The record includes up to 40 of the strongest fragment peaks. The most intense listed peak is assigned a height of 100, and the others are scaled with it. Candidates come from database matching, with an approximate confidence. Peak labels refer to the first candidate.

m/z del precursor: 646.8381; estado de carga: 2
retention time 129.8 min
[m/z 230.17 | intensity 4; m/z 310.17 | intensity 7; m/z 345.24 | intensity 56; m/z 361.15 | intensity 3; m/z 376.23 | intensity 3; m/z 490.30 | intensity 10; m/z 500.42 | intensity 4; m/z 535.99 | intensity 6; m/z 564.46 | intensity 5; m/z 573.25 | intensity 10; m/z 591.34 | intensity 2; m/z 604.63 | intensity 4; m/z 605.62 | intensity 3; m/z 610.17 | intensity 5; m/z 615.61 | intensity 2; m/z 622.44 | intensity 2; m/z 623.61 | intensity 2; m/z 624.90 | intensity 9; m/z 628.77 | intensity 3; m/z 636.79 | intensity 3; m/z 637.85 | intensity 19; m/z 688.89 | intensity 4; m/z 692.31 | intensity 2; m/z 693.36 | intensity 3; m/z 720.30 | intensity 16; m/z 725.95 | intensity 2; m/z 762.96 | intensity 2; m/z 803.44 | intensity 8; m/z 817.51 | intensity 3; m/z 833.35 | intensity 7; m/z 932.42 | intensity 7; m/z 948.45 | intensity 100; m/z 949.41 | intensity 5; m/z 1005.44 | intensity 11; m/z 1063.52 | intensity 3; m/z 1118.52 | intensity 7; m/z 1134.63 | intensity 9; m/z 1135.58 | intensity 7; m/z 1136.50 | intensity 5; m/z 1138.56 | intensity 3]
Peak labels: 345.24 (y3+), 803.44 (y7+), 932.42 (y8+), 361.15 (b1+), 490.30 (b2+), 591.34 (b3+), 720.30 (b4+), 833.35 (b5+), 948.45 (b6+), 1005.44 (b7+), 1118.52 (b8+), 692.31 (a4+), 573.25 (y5+ or b3-H2O+), 637.85 (precursor-H2O++), 949.41 (b6+ isotope)
ID: [+229.1629]-METELDGLR
Confidence: 99%
Modified residues: a TMT 6/10/11-plex tag on the N-terminus; Monoisotopic mass: 1291.6645 Da; Precursor error: -2.2 ppm; Protein match: 3-hydroxyanthranilate 3,4-dioxygenase (Haao, P46953); Location: 109-117

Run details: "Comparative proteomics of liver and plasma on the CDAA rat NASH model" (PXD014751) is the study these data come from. Taxon: Rattus norvegicus. Peptides were produced with trypsin as the protease. Acquisition details: instrument Orbitrap Fusion Lumos, fragmentation CID. Low-resolution MS/MS; allow 0.5 m/z on fragment masses.